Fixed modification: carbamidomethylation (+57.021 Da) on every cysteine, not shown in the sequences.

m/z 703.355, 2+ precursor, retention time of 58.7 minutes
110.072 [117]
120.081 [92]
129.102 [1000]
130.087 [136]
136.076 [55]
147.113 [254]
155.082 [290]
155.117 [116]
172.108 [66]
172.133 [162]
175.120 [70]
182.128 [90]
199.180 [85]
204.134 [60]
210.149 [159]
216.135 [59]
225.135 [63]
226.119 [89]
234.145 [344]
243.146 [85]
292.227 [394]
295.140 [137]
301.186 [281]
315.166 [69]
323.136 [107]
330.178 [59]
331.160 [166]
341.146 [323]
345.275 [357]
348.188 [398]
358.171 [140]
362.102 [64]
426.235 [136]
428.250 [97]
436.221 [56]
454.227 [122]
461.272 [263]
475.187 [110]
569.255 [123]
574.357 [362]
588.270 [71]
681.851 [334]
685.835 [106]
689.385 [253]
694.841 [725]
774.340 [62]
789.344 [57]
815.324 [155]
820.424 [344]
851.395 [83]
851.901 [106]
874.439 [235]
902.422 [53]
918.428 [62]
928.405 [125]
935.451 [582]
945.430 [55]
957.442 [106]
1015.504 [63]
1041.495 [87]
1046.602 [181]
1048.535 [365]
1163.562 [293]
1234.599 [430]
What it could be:
1. [Carbamyl]-KADLDMDLLNSK, probability 99%
Modified residues: carbamylation on the N-terminus | Chemical formula: C58H100N16O22S | Monoisotopic mass: 1404.6919 Da | Share of listed intensity explained: 65% | Bonds covered: 11 of 11 | Measured neutral mass: 1404.695 Da
Fragment annotation: y(1)-H2O+ (129.10), y(1)-NH3+ (130.09), y(1)+ (147.11), b(1)+ (172.11), y(2)-H2O+ (216.14), b(2)-H2O+ (225.14), b(2)-NH3+ (226.12), y(2)+ (234.15), b(2)+ (243.15), int. LNS (315.17), a(3)+ (330.18), y(3)-NH3+ (331.16), b(3)-NH3+ (341.15), y(3)+ (348.19), b(3)+ (358.17), int. DMD (362.10), int. LLNS (428.25), b(4)-NH3+ (454.23), y(4)+ (461.27), int. DLDM (475.19), b(5)-NH3+ (569.26), y(5)+ (574.36), y(6)+ (689.39), parent-NH3++ (694.84), b(7)-NH3+ (815.32), y(7)+ (820.42), y(8)-NH3+ (918.43), b(8)-NH3+ (928.41), y(8)+ (935.45), b(8)+ (945.43), b(9)-NH3+ (1041.50), y(9)+ (1048.54), y(10)+ (1163.56), y(11)+ (1234.60)

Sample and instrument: Sample species: Homo sapiens. Experimental condition: strain: U2OS; treatment: hydroxyurea; time: 2 h; extract: His10-SUMO-2 conjugate purification (denaturing). The enzyme used for digestion was trypsin. Dissociation method: HCD.